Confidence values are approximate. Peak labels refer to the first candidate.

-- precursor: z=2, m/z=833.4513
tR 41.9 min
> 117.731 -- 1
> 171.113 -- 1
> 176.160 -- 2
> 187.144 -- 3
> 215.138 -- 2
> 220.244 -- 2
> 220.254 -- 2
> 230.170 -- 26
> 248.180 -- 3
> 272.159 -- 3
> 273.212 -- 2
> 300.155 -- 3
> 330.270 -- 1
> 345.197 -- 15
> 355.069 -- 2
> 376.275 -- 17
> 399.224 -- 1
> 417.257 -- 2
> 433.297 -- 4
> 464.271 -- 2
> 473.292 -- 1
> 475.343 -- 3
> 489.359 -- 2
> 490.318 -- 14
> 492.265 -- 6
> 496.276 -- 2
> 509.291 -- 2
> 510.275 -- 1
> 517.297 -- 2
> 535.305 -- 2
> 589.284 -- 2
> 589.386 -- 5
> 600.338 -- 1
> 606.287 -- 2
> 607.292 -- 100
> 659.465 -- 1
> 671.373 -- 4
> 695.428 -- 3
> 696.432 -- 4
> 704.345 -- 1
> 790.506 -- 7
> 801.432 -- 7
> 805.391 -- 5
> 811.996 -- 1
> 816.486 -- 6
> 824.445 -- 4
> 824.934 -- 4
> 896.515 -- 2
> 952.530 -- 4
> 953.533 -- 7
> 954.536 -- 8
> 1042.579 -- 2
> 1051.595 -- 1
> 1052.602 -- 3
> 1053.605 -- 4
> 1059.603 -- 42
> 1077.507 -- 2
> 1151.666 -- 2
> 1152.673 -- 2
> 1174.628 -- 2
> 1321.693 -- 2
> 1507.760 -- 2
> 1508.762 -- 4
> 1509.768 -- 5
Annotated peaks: 376.28 is y1, 490.32 is y2, 589.39 is y3, 417.26 is y5++, 1059.60 is y7, 1174.63 is y8, 1321.69 is y9, 345.20 is b1, 492.27 is b2, 607.29 is b3, 704.35 is b4, 1077.51 is b7, 473.29 is y2-NH3, 816.49 is y5-NH3, 1042.58 is y7-NH3, 589.28 is b3-H2O, 464.27 is a2, 824.45 is p-H2O++, 824.93 is p-NH3++, 230.17 is cleaved tag
Best hit: [TMT6plex]-DFDPEPFVNK[TMT6plex] [confident]
Modifications: a TMT 6/10/11-plex tag on the N-terminus and a TMT 6/10/11-plex tag on K10
Elemental formula: C72[13C]8H118N14[15N]2O22
Theoretical neutral mass: 1664.8816 Da
Share of listed intensity explained: 68%
Protein match: 3-oxoacyl-[acyl-carrier-protein] synthase 2 (fabF, A0ABX6NFX6)
Residues: 55-64
Protein's organism: Oceanidesulfovibrio marinus
Observed mass: 1664.888 Da

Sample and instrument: Material from Oceanidesulfovibrio marinus was analysed. Recorded for this sample: run type: fraction series; strain: CS1; material: cells. Peptides were generated by digestion with trypsin. Acquisition: HCD on Q Exactive Plus.